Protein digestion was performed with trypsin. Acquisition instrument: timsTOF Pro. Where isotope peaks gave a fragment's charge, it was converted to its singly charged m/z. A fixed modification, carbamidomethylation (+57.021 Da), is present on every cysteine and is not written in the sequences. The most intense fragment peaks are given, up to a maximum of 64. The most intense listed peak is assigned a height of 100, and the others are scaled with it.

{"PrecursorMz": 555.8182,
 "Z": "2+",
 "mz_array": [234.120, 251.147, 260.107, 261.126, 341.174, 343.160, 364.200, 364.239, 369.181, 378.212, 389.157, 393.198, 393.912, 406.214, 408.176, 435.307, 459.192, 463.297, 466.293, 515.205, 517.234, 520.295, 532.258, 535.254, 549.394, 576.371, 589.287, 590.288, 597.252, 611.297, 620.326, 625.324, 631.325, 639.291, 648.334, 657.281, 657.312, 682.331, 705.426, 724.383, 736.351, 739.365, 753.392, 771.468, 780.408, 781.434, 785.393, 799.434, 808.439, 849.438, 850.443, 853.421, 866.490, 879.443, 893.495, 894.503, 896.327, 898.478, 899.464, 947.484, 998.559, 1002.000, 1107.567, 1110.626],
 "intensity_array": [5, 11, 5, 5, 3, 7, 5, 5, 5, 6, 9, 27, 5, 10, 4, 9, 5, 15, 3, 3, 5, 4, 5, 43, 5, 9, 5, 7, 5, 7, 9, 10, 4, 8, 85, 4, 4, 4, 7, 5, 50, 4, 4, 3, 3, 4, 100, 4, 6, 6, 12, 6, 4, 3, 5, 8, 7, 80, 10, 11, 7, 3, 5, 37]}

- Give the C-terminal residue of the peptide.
  Lysine (K).

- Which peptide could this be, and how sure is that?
  IVIHLEMGAK
Confidence: 99%

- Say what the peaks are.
  251.147	internal-IH
260.107	internal-MGA
393.198	y7^2
406.214	y4
435.307	a4
463.297	b4
517.234	y5-18
535.254	y5
648.334	y6
705.426	b6
785.393	y7
893.495	b8
898.478	y8
1110.626	parent

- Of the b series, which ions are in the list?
  b4, b6 and b8.